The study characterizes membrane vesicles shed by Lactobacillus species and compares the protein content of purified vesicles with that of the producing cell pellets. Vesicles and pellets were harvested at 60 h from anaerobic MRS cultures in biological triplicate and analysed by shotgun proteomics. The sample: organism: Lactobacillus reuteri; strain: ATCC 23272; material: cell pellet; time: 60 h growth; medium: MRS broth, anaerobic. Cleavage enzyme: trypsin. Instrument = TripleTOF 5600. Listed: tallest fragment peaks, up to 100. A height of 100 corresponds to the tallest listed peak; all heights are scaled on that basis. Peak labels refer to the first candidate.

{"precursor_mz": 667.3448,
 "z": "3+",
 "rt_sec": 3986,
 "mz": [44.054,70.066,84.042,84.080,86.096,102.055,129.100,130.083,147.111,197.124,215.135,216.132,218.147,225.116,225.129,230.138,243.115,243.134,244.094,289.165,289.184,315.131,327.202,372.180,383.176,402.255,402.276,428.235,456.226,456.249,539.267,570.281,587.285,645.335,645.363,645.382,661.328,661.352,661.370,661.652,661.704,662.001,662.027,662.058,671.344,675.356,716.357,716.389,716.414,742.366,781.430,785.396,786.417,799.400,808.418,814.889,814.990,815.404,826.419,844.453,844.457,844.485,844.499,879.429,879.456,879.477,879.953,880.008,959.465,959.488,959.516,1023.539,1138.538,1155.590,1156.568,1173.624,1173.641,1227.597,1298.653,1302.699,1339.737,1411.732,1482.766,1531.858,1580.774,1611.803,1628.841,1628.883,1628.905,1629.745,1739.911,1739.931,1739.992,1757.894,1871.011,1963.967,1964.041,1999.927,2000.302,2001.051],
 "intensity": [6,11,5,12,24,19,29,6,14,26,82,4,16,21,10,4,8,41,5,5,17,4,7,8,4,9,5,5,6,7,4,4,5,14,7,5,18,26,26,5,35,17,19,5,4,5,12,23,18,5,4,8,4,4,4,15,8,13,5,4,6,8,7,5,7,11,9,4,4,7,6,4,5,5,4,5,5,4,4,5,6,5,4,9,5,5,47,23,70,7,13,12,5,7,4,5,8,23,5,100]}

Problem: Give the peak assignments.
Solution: 215.135: a2; 243.134: b2; 661.704: precursor-NH3 3+; 129.100: y1-H2O; 661.352: precursor-H2O 3+; 86.096: immonium L/I; 716.389: y7; 1628.883: y15; 662.027: precursor-NH3 3+ M+1; 102.055: a1; 289.184: y3; 218.147: y2; 147.111: y1; 1739.911: y16-H2O; 84.080: immonium K-NH3; 879.477: y16 2+; 70.066: immonium P; 225.129: b2-H2O; 1531.858: y14; 372.180: b3; 844.485: y8; 645.363: y6; 327.202: internal PTK; 456.249: internal EPTK; 1757.894: y16; 456.226: b8-NH3 2+; 959.516: y9; 130.083: y1-NH3; 402.276: y4; 1302.699: y12; 84.042: immonium E-H2O; 1611.803: y15-NH3; 1138.538: b10-H2O; 1173.641: y11; 1580.774: b14-H2O; 1156.568: b10; 1871.011: y17; 315.131: internal ANE; 570.281: b5; 1023.539: b9-H2O

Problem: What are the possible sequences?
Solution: ELEPTKETLDKANEIAAK
Confidence in the match: high, 99%

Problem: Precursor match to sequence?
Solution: The calculated m/z is 667.3564, so the error is -17.4 ppm.